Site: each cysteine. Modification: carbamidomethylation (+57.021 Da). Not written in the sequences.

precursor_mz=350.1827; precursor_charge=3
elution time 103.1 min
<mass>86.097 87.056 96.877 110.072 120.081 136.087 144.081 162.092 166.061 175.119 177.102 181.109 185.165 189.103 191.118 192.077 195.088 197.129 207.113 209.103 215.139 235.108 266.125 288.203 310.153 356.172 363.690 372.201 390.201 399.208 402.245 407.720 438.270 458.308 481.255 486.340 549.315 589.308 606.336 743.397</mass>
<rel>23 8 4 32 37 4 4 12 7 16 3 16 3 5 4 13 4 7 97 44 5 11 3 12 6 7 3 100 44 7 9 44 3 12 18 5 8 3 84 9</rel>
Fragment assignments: y1 at 175.119; y2 at 288.203; y3 at 402.245; y4 at 549.315; y5 at 606.336; y6 at 743.397; y6(2+) at 372.201; y7(2+) at 407.720; y8(2+) at 481.255; b2 at 235.108; y5-NH3 at 589.308; y6-NH3(2+) at 363.690; y7-NH3(2+) at 399.208; a2 at 207.113; int. AH-CO at 181.109; int. HG at 195.088; int. AH at 209.103; int. AHG at 266.125; int. FAH at 356.172; immonium L/I at 86.097; immonium N at 87.056; immonium H at 110.072; immonium F at 120.081
Likeliest peptide: SFAHGFNIR
How sure: 99%
Could also be: -
Chemical formula: C48H69N15O12
Theoretical neutral mass: 1047.5250 Da
Precursor error: +1.2 ppm
Explained intensity: 81%
Cleavages seen: 8 of 8
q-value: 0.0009
Observed mass: 1047.526 Da
Order not fixed by the main ion series: none

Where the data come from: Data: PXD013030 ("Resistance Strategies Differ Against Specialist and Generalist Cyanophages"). Conditions of this sample: organism: Synechococcus; treatment: cyanophage infection. The protein sample was treated with trypsin for digestion. Note that the data were acquired on Q Exactive with HCD fragmentation.